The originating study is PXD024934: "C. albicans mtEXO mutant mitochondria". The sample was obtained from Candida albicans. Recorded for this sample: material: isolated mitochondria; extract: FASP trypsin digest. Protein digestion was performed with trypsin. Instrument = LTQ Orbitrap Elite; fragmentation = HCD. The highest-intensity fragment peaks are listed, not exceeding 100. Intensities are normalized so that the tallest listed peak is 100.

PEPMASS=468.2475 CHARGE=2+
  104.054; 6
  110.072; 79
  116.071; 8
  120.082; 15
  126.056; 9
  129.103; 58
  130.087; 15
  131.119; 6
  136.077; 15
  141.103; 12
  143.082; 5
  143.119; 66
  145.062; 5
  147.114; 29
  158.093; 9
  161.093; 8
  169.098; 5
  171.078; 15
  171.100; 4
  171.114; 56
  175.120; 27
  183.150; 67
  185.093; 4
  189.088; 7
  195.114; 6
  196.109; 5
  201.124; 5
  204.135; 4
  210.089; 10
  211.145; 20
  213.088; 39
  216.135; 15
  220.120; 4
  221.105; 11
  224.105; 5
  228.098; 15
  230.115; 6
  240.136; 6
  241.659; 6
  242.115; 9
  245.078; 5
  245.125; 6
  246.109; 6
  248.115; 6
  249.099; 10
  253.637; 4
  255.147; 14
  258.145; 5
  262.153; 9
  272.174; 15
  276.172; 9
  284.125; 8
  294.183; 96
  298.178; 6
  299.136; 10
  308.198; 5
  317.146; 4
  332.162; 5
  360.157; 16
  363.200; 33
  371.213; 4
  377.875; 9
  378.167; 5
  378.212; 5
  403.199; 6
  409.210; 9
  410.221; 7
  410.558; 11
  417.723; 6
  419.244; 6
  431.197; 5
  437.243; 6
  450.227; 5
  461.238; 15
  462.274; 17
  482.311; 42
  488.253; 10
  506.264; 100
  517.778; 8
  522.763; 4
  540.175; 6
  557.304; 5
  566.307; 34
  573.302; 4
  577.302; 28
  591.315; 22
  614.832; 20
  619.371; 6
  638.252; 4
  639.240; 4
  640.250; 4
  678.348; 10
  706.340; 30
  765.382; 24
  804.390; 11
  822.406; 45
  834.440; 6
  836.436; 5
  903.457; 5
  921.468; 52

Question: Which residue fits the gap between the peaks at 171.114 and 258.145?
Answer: The spacing comes out at 87.031. That corresponds to serine (S), residue mass 87.032.

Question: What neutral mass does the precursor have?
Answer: From (m/z − 1.00728) × 2 we get 934.480 Da.

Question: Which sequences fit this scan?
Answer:
1. LGSTAPDFK (confidence 0.99)

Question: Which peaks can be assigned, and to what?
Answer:
120.08 → Imm-F
129.10 → y1-H2O
130.09 → y1-NH3
143.12 → a2
147.11 → y1
171.11 → b2
228.10 → int GST-H2O
240.14 → b3-H2O
245.13 → y4-NH3(2+)
246.11 → int GST
253.64 → y4(2+)
258.15 → b3
276.17 → y2-H2O
284.13 → int APD
294.18 → y2
317.15 → int GSTA
360.16 → int PDF
409.21 → y3
431.20 → int APDF
488.25 → y4-H2O
506.26 → y4
577.30 → y5
678.35 → y6
765.38 → y7
804.39 → y8-H2O
822.41 → y8

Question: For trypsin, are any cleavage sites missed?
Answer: None were missed.

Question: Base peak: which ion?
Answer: m/z: 506.264 | Ion: y4 | Description: the last 4 residues (PDFK), charge 1+

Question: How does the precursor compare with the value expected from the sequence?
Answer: theoretical_mz=468.2453; error=+4.8 ppm.

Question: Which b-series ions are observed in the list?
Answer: b2 and b3.